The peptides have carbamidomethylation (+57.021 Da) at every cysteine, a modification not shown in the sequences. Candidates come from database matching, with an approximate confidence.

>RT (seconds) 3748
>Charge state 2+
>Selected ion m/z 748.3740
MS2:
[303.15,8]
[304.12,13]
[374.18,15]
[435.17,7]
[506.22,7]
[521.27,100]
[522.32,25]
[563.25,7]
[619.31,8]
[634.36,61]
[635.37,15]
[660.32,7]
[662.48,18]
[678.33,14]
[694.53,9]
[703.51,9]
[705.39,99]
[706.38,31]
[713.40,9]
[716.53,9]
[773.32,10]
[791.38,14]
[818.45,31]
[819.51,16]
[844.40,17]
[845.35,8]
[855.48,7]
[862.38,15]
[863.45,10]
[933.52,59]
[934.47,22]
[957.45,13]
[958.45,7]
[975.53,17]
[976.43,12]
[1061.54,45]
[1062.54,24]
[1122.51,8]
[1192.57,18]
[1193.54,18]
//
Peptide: TAMMQDIAIFAGAR
Certainty: high
Alternative assignments: none close
PTMs: none | Calculated mass: 1494.7323 Da | Matched intensity: 92% | Bond coverage: 10 of 13 | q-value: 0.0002
Interpreted peaks: 303.15 y3, 304.12 b3, 374.18 y4, 435.17 b4, 521.27 y5, 522.32 y5+i, 563.25 b5, 634.36 y6, 635.37 y6+i, 660.32 b6-H2O, 662.48 y12^2, 678.33 b6, 705.39 y7, 706.38 y7+i, 773.32 b7-H2O, 791.38 b7, 818.45 y8, 819.51 y8+i, 844.40 b8-H2O, 862.38 b8, 863.45 b8+i, 933.52 y9, 934.47 y9+i, 957.45 b9-H2O, 975.53 b9, 976.43 b9+i, 1061.54 y10, 1062.54 y10+i, 1122.51 b10, 1192.57 y11, 1193.54 b11

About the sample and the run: Organism of origin: Trypanosoma cruzi Dm28c. The sample: strain: Dm28c; genotype: wild type. Proteins were cut into peptides with trypsin. Acquisition instrument: LTQ Orbitrap XL ETD. Expect fragment mass errors of up to 0.5 m/z.